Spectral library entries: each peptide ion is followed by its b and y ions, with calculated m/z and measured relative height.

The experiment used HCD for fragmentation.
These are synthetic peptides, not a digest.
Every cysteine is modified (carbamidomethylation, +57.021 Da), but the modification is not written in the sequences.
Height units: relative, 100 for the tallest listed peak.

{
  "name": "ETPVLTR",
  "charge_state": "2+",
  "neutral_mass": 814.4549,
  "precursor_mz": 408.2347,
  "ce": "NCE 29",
  "data": [[175.1190, 9, "y(1)"], [231.0975, 7, "b(2)"], [276.1666, 17, "y(2)"], [293.1896, 100, "y(5)^2+"], [343.7134, 1, "y(6)^2+"], [389.2507, 76, "y(3)"], [488.3191, 41, "y(4)"], [585.3719, 91, "y(5)"]]
}

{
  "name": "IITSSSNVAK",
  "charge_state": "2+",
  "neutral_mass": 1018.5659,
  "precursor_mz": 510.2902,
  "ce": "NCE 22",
  "data": [[218.1499, 1, "y(2)"], [227.1754, 44, "b(2)"], [328.2231, 5, "b(3)"], [397.2061, 5, "y(8)^2+"], [453.7482, 2, "y(9)^2+"], [518.2933, 2, "y(5)"], [605.3253, 4, "y(6)"], [692.3574, 11, "y(7)"], [793.4050, 100, "y(8)"], [906.4891, 4, "y(9)"]]
}

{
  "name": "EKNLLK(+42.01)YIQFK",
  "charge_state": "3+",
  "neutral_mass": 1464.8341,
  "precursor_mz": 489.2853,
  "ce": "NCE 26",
  "data": [[147.1128, 4, "y(1)"], [258.1448, 3, "b(2)"], [268.1656, 6, "y(4)^2+"], [294.1812, 16, "y(2)"], [349.6972, 10, "y(5)^2+"], [372.1878, 2, "b(3)"], [384.7343, 3, "b(6)^2+"], [422.2398, 23, "y(3)"], [434.7500, 25, "y(6)^2+"], [485.2718, 8, "b(4)"], [491.2920, 6, "y(7)^2+"], [535.3239, 46, "y(4)"], [598.3559, 10, "b(5)"], [668.9030, 4, "y(10)^2+"], [698.3872, 100, "y(5)"], [768.4614, 5, "b(6)"], [868.4927, 42, "y(6)"], [931.5247, 3, "b(7)"]]
}